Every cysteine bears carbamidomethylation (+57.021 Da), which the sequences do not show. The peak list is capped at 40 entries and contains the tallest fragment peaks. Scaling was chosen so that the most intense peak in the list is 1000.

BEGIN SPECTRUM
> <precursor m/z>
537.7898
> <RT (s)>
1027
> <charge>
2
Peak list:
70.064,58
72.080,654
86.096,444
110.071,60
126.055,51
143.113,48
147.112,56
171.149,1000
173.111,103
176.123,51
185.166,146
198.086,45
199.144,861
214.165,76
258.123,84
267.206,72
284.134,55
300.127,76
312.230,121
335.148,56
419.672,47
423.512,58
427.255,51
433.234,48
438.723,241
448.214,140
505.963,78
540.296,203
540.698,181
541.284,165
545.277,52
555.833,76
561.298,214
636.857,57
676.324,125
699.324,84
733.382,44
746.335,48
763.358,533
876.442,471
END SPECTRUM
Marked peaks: y4 448.21; y5 561.30; y6 676.32; y7 763.36; y8 876.44; y8 2+ 438.72; b2 199.14; b3 312.23; y7-NH3 746.34; a2 171.15; imm. V 72.08; imm. L/I 86.10
Sequence: VVISDLGTDR - 99%
Intensity explained: 69%
Bonds covered: 5 of 9
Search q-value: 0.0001
Source protein: SDR family NAD(P)-dependent oxidoreductase (HU747_17025, A0ABR6VBL6)
Species: Pseudomonas taiwanensis
Precursor neutral mass: 1073.565 Da

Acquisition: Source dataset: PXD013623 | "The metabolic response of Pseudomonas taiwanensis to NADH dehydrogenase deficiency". Sample species: Pseudomonas taiwanensis. The study tests whether the three respiratory-chain NADH dehydrogenases of the obligate aerobe Pseudomonas taiwanensis are essential, and how knocking out their genes affects physiology and metabolism. Proteomes of wild type and knockout strains were sampled at early, mid and late exponential growth. Sample conditions: strain: VLB120; material: cells. Proteins were digested with trypsin. Measurements were performed with 6550 iFunnel Q-TOF LC/MS as the instrument.